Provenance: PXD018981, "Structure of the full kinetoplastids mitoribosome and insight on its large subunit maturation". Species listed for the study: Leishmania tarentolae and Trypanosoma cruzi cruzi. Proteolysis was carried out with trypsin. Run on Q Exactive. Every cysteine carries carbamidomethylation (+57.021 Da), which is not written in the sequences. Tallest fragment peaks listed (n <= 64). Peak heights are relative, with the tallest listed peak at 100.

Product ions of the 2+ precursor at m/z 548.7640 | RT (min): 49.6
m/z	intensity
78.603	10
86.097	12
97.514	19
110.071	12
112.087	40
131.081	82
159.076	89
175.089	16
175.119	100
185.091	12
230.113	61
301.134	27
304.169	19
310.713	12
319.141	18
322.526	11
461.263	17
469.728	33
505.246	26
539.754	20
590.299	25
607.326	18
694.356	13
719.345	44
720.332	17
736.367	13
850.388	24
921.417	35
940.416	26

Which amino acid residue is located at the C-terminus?
It is arginine (R).

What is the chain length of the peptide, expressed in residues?
The peptide has 9 residues.

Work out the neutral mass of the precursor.
M = (m/z − 1.00728) × 2 = 1095.513 Da.

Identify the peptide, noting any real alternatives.
SAAMEEFRR (confidence 99%)

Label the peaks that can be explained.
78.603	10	?
86.097	12	?
97.514	19	?
110.071	12	?
112.087	40	Imm-R-NH3
131.081	82	a(2)
159.076	89	b(2)
175.089	16	?
175.119	100	y(1)
185.091	12	?
230.113	61	b(3)
301.134	27	?
304.169	19	y(4)^2
310.713	12	?
319.141	18	?
322.526	11	?
461.263	17	y(3)-NH3
469.728	33	y(7)^2
505.246	26	y(8)^2
539.754	20	p-H2O^2
590.299	25	y(4)-NH3
607.326	18	y(4)
694.356	13	?
719.345	44	y(5)-NH3
720.332	17	?
736.367	13	y(5)
850.388	24	y(6)-NH3
921.417	35	y(7)-NH3
940.416	26	?

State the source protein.
Uncharacterized protein (ECC02_003325, A0A7J6YAK2, Trypanosoma cruzi), residues 1678 to 1686; the same sequence is also encoded elsewhere (other genes: 3).

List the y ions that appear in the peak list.
y1, y4, y5, y7 and y8.

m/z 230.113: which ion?
The identity of the m/z 230.113 peak is b(3): the first 3 residues (SAA), charge 1+.

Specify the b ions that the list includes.
b2 and b3.